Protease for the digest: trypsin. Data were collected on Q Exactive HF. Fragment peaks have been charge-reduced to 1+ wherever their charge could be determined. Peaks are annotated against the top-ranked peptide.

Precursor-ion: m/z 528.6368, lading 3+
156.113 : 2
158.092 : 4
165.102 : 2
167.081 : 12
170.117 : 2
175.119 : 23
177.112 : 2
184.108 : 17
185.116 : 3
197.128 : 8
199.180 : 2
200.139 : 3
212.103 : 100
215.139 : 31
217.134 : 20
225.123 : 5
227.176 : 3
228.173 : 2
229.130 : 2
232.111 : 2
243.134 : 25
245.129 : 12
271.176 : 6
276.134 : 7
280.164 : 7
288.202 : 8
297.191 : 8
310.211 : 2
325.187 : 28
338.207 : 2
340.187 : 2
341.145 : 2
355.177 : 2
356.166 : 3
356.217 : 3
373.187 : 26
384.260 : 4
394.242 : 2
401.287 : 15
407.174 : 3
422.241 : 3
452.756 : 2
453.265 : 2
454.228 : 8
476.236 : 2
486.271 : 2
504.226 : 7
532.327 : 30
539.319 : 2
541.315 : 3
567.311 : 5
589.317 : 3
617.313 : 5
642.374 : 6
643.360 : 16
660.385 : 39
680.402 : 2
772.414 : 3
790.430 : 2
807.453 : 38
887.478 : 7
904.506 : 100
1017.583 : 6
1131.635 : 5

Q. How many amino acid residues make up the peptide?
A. Peptide length = 13 residues.

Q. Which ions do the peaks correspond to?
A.
175.119  y1
288.202  y2
401.287  y3
532.327  y4
660.385  y5
807.453  y6
904.506  y7
452.756  y7++
1017.583  y8
1131.635  y9
243.134  b2
356.217  b3
567.311  b5
680.402  b6
158.092  y1-NH3
271.176  y2-NH3
384.260  y3-NH3
643.360  y5-NH3
790.430  y6-NH3
887.478  y7-NH3
225.123  b2-H2O
338.207  b3-H2O
215.139  a2
539.319  a5
184.108  internal-PN-CO
199.180  internal-LI-CO
212.103  internal-PN
217.134  internal-PF-CO
227.176  internal-LI
245.129  internal-PF
276.134  internal-FQ
325.187  internal-IPN
373.187  internal-PFQ
407.174  internal-FQM
422.241  internal-PNIP
486.271  internal-IPFQ
504.226  internal-PFQM
617.313  internal-PFQML

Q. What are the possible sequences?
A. ELIPNIPFQMLLR
Posterior probability: 99%

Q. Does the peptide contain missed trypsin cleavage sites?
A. The peptide contains none.

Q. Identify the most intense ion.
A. m/z: 904.506 | Ion: y7 | Description: the last 7 residues (PFQMLLR), charge 1+

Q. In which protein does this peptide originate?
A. Pyruvate carboxylase, mitochondrial (PC, P11498), residues 632 to 644.

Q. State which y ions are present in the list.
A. y1, y2, y3, y4, y5, y6, y7, y8 and y9.